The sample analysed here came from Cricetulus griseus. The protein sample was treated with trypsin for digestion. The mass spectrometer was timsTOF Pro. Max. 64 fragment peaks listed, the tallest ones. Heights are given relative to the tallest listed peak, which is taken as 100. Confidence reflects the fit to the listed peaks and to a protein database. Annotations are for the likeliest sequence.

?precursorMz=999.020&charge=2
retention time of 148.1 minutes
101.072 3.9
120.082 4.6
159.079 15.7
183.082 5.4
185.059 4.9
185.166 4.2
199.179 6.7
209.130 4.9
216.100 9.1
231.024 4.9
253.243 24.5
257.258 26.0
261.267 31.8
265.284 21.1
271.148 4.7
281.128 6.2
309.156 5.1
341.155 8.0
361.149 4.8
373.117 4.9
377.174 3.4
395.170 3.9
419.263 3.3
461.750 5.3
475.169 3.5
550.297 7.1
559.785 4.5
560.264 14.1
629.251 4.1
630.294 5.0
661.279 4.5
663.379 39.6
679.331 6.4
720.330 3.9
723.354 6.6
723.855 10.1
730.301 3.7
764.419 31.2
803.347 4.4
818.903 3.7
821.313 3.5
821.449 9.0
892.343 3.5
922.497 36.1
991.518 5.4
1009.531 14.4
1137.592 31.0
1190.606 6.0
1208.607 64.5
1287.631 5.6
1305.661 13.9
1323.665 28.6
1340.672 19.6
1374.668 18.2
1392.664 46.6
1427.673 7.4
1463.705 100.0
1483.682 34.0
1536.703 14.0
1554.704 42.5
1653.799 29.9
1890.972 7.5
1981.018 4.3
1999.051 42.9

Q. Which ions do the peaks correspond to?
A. 101.072: immonium Q; 419.263: b1; 550.297: b2; 663.379: b3; 764.419: b4; 821.449: b5; 922.497: b6; 991.518: b7-H2O; 1009.531: b7; 1137.592: b8; 1190.606: b9-H2O; 1208.607: b9; 1305.661: b10-H2O; 1323.665: b10; 1483.682: b11; 1536.703: b12-H2O; 1554.704: b12; 1653.799: b13

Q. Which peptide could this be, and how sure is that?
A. (+304.21)-NMITGTSQADC(+57.02)AVLIV 99%

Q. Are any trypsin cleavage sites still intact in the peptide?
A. Count: 0.